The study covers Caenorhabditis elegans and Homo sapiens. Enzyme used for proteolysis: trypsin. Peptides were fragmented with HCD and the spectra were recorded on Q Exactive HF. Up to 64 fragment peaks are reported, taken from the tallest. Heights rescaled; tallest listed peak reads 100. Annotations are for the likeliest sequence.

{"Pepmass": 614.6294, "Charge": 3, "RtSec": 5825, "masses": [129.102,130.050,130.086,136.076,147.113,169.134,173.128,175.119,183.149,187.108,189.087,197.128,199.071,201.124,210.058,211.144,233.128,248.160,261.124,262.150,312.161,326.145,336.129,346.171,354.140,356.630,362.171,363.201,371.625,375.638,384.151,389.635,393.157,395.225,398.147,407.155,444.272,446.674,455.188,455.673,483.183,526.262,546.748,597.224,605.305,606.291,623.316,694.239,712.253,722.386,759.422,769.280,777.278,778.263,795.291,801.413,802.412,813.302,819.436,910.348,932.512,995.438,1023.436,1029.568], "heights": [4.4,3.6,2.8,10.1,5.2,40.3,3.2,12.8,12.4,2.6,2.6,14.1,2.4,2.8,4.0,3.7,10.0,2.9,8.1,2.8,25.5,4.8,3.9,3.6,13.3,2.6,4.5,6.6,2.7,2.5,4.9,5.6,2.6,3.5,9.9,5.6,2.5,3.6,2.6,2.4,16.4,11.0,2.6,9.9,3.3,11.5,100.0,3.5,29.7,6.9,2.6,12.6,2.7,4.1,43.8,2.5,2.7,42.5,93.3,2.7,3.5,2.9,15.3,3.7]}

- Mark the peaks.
  - 623.316: y5+
- 819.436: y7+
- 795.291: b7-H2O+
- 813.302: b7+
- 169.134: int(PV-CO)
- 712.253: b6+
- 312.161: y5++
- 483.183: b4+
- 1023.436: b9+
- 197.128: int(PV)
- 354.140: b3+
- 175.119: y1+
- 183.149: int(PL-CO)
- 606.291: y5-NH3+
- 526.262: y4+
- 136.076: immonium Y
- 233.128: int(PY-CO)
- 398.147: b7-H2O++
- 597.224: b5+
- 261.124: int(PY)
- 722.386: y6+
- 363.201: y3+
- 407.155: b7++
- 326.145: a3+
- 362.171: int(PYT)
- 336.129: b3-H2O+
- 211.144: int(PL)
- 1029.568: y9+
- 446.674: b8-H2O++
- 346.171: y3-NH3+
- 130.050: b1+
- 932.512: y8+
- 694.239: b6-H2O+
- 605.305: y5-H2O+
- 995.438: a9+
- 262.150: y2+
- 910.348: b8+
- 802.412: y7-NH3+
- 455.188: a4+
- 189.087: a2+
- 356.630: b6++
- 199.071: b2-H2O+

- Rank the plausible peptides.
  [Acetyl]-SSHENDTPLPVPYTSR
Posterior probability: 99%
Also possible: n/a

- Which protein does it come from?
  Galectin (lec-4, Q9GNP5, Caenorhabditis elegans), residues 2 to 17.

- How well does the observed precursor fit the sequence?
  Using the theoretical m/z of 614.6270, one obtains an error of +3.9 ppm.

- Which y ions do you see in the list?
  y1, y2, y3, y4, y5, y6, y7, y8 and y9.

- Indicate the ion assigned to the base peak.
  The identity of the m/z 623.316 peak is y5+: the last 5 residues (PYTSR), charge 1+.